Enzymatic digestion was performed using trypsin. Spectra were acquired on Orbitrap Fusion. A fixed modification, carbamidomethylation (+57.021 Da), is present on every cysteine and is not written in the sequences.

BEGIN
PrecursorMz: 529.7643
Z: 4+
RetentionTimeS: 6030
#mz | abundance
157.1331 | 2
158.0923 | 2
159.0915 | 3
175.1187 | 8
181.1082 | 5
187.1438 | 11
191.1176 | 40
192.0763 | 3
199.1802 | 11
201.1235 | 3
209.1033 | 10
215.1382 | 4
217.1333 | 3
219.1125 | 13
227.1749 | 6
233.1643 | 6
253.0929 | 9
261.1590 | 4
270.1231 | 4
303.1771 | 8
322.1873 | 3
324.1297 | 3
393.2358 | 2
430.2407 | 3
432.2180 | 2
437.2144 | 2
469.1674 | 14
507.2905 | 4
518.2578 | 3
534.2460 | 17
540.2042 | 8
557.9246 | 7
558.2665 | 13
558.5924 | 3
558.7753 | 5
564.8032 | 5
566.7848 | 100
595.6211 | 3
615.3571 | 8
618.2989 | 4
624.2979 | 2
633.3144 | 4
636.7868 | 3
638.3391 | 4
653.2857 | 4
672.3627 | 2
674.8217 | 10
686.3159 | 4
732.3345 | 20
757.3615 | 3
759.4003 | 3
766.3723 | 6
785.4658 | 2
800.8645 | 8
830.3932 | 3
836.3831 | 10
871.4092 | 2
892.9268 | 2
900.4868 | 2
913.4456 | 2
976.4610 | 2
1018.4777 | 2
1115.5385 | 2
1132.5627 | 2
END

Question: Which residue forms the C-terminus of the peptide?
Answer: R, that is, arginine.

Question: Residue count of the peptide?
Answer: Residue count: 18.

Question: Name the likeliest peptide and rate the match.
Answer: AFLLAHDTDPFNRWEAGR (prob. 99%)

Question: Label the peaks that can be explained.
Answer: y1 +R (175.12) | y3 +AG (303.18) | y4 +E (432.22) | y5 +W (618.30) | y8++ +FNR (518.26) | y9 +P (1132.56) | y9++ (566.78) | y10++ +D (624.30) | y11++ +T (674.82) | y12++ +D (732.33) | y13++ +H (800.86) | y13+++ (534.25) | y14++ +A (836.38) | y14+++ (557.92) | y15++ +L (892.93) | y15+++ (595.62) | y16+++ +L (633.31) | b2 +AF (219.11) | y1-NH3 (158.09) | y7-NH3 (871.41) | y8-NH3 (1018.48) | y9-NH3 (1115.54) | y9-NH3++ (558.27) | a2 (191.12) | AH-CO internal (181.11) | LL-CO internal (199.18) | AH internal (209.10) | LL internal (227.17) | FL-CO internal (233.16) | HD internal (253.09) | FL internal (261.16) | LAH internal (322.19) | AHD internal (324.13) | LAHD internal (437.21) | HDTD internal (469.17) | PFNRWE internal (830.39) | imm(W) (159.09)